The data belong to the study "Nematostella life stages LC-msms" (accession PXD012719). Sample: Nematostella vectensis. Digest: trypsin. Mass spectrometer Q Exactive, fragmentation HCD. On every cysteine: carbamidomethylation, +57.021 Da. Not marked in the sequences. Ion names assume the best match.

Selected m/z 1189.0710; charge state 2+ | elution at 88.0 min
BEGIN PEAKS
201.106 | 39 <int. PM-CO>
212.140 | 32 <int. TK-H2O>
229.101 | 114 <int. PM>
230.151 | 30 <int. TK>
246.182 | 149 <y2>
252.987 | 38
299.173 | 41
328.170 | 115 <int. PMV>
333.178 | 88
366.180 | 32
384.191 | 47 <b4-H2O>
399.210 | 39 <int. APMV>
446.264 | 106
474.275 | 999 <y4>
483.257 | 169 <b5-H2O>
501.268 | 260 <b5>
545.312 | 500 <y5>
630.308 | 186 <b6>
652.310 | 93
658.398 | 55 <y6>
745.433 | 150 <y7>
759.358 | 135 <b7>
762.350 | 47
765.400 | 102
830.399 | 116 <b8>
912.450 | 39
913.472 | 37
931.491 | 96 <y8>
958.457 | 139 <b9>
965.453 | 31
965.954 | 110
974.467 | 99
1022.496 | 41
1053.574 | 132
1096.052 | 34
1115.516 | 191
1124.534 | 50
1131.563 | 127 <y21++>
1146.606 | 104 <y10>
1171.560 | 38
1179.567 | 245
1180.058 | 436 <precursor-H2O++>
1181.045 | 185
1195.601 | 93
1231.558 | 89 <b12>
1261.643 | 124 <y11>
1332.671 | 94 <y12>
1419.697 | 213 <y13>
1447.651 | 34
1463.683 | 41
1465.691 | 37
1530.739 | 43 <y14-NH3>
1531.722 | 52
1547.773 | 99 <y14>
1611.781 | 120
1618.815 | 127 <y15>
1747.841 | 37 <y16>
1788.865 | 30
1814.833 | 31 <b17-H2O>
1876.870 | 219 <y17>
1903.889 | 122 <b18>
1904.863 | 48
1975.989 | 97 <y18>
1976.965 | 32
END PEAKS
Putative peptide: DGTKVEEAQSADTNWSIAPMVK
Conf.: 99%
Elemental formula: C101H161N27O37S
Mass error: +0.3 ppm
Share of listed intensity explained: 70%
Protein: Proteasome subunit beta (NEMVEDRAFT_v1g167347, A7S7D6)
Location: 238-259
Protein's organism: Nematostella vectensis
Precursor neutral mass: 2376.127 Da